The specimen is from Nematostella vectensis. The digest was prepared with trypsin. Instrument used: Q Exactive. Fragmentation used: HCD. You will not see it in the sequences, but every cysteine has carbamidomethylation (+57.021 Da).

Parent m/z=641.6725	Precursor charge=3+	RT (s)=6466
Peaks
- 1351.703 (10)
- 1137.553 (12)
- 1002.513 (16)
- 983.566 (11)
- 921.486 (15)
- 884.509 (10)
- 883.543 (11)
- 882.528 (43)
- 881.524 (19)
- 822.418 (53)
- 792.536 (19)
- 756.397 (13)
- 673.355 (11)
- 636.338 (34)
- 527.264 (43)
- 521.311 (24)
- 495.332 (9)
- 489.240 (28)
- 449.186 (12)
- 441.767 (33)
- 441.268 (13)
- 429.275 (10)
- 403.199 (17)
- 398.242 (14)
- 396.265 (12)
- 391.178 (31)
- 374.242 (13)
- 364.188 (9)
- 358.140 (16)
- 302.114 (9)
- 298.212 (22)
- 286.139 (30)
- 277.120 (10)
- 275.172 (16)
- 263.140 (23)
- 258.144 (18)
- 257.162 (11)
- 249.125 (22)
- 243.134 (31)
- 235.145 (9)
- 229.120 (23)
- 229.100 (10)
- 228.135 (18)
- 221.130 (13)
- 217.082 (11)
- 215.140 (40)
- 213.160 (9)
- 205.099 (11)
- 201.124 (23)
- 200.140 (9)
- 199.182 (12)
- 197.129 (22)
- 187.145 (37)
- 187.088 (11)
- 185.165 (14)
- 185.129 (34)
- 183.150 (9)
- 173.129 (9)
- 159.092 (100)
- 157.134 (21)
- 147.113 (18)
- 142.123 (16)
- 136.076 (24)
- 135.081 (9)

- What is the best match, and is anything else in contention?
  ITNDKTISEVWDFVQK, 99%

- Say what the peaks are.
  147.11,y1
275.17,y2
374.24,y3
521.31,y4
636.34,y5
822.42,y6
921.49,y7
1137.55,y9
1351.70,y11
215.14,b2
673.36,b6
1002.51,b9
257.16,y2-H2O
258.14,y2-NH3
403.20,y6-NH3++
197.13,b2-H2O
187.15,a2
449.19,internal WDF
159.09,immonium W

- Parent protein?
  Nucleophosmin (NEMVEDRAFT_v1g241784, A7RZK8), residues 344 to 359.